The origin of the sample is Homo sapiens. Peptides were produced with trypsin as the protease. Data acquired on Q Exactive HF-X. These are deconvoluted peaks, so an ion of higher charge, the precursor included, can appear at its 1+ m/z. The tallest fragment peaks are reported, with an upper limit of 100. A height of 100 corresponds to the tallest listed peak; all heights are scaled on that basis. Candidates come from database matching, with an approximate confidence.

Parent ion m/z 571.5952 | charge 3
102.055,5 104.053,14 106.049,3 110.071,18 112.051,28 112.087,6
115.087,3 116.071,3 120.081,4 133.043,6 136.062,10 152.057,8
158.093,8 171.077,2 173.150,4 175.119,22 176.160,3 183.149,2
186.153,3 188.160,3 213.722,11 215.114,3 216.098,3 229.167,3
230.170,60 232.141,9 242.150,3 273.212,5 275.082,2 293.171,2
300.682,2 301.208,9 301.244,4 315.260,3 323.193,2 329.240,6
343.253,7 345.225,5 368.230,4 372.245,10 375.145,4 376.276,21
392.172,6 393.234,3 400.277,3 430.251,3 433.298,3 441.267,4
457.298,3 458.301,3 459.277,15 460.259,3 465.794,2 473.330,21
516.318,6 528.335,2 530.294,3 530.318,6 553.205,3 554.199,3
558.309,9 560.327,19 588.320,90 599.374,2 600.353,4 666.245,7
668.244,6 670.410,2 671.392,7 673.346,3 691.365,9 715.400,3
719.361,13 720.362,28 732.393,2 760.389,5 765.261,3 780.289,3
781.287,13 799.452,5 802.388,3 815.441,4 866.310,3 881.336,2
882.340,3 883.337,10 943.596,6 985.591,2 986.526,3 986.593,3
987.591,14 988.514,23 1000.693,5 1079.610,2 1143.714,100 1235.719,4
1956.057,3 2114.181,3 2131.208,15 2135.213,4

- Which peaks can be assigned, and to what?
  * 588.32 = b4
* 230.17 = intact tag
* 175.12 = y1
* 560.33 = a4
* 459.28 = b3
* 104.05 = M immonium
* 719.36 = b5
* 372.25 = b2
* 691.37 = a5
* 232.14 = y2
* 301.21 = b1
* 158.09 = y1-NH3
* 666.25 = y5
* 112.09 = R-NH3 immonium
* 392.17 = y3
* 133.04 = C(cam) immonium
* 102.06 = E immonium
* 273.21 = a1
* 441.27 = b3-H2O
* 375.15 = y3-NH3
* 780.29 = y6
* 215.11 = y2-NH3
* 881.34 = y7

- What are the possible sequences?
  [+229.1629]-AASEMLTNNC[+57.0215]C[+57.0215]GR, probability 99%

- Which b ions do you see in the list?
  b1, b2, b3, b4 and b5.

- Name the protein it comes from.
  Transmembrane protease serine 11B (TMPRSS11B, Q86T26), residues 161 to 173.

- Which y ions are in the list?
  y1, y2, y3, y5, y6 and y7.